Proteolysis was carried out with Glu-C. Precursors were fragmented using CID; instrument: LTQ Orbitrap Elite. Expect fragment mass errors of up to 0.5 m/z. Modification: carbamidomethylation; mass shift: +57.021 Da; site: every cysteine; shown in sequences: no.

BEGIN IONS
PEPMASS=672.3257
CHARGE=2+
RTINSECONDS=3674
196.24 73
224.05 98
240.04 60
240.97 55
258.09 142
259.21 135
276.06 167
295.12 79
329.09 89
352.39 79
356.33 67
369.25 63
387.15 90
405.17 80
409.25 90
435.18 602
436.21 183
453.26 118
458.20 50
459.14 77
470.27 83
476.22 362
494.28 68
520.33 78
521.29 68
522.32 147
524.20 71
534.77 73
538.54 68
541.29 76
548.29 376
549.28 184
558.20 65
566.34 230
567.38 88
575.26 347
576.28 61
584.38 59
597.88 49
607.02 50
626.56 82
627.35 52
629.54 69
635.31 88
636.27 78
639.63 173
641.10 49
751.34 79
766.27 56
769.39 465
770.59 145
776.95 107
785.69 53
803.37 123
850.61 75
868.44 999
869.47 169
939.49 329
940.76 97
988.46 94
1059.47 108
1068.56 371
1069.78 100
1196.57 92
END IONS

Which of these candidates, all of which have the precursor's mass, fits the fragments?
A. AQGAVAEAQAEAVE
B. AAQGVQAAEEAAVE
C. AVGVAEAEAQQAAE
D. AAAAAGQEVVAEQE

D (AAAAAGQEVVAEQE). Matched b and y ion counts: 2 for A, 2 for B, 2 for C and 14 for D.

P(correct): 0.99
Peak assignments:
868.44  b10
769.39  b9
1068.56  b12
476.22  y4
575.26  y5
939.49  b11
869.47  b10 isotope
276.06  y2
258.09  y2-H2O
803.37  y7
1059.47  y10
988.46  y9
1196.57  b13
387.15  y3-H2O
405.17  y3
751.34  b9-H2O
459.14  y4-NH3
541.29  b7
196.24  b3-H2O
524.20  b7-NH3
356.33  b5
558.20  y5-NH3
576.28  y5 isotope
458.20  y4-H2O